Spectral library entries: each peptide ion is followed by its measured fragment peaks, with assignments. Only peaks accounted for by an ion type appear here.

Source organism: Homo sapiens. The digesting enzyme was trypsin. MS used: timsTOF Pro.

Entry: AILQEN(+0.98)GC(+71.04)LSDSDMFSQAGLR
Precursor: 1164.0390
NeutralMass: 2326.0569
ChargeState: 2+
mz_array: [1226.542, 1155.039, 1111.511, 1071.975, 1024.486, 1015.435, 1014.490, 1006.422, 951.405, 909.460, 901.417, 778.421, 727.367, 631.352, 555.319]
intensity_array: [272, 294, 137, 541, 139, 244, 194, 178, 140, 571, 137, 632, 199, 556, 999]
annotation: ["y11", "parent-H2O^2", "y10", "y19^2", "y9", "y18^2", "b9", "y18-H2O^2", "y17^2", "y8", "b8", "y7", "b7", "y6", "b5"]
Certainty: fairly confident, 90%